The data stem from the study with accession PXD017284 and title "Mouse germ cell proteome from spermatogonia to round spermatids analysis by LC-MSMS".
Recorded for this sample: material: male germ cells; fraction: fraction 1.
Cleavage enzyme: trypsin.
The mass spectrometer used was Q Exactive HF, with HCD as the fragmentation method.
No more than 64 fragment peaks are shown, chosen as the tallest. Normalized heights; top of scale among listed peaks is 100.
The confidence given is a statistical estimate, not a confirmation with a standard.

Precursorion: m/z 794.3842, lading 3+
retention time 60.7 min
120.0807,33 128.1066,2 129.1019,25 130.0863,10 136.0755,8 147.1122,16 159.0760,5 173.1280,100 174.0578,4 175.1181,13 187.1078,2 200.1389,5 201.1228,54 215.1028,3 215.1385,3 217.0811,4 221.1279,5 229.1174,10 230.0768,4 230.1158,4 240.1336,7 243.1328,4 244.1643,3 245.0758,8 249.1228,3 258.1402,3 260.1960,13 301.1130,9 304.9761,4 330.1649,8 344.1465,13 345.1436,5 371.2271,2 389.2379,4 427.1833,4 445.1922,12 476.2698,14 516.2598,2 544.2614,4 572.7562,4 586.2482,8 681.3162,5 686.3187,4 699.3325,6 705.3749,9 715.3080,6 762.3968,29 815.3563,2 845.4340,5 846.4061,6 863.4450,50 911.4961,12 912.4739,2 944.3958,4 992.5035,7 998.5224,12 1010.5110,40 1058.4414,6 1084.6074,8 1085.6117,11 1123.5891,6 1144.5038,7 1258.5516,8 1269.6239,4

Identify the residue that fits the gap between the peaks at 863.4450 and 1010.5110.
Peak-to-peak difference 147.0660; matches phenylalanine (F), residue mass 147.0684.

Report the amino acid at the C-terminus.
It is lysine (K).

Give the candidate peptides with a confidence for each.
* SLEDVEKNNDNLFTGTQSELK [almost certain]

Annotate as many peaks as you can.
a2 173.1280
b2 201.1228
y8 863.4450
y9 1010.5110
imm. F 120.0807
y7 762.3968
y1-H2O 129.1019
y1 147.1122
y4 476.2698
EDV internal 344.1465
y2 260.1960
b4 445.1922
VE internal 229.1174
y1-NH3 130.0863
y6 705.3749
b3 330.1649
b11 1258.5516
ED internal 245.0758
y9-H2O 992.5035
b10 1144.5038
y10 1123.5891
y8-H2O 845.4340
FT-CO internal 221.1279
TG internal 159.0760
b12²⁺ 686.3187
y3 389.2379
b4-H2O 427.1833
b5 544.2614
ND internal 230.0768
b10²⁺ 572.7562
SE internal 217.0811
LE internal 243.1328
DV internal 215.1028
LE-CO internal 215.1385
FT internal 249.1228
DV-CO internal 187.1078
y3-H2O 371.2271

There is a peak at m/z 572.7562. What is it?
The ion observed at m/z 572.7562 is b10²⁺. It represents the first 10 residues (SLEDVEKNND), charge 2+.

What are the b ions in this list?
b2, b3, b4, b5, b10, b11 and b12.

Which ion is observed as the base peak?
Ion a2 is the peak at m/z 173.1280: the first 2 residues (SL), charge 1+, minus CO.

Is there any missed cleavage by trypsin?
No cut occurred after K7, so the count is 1.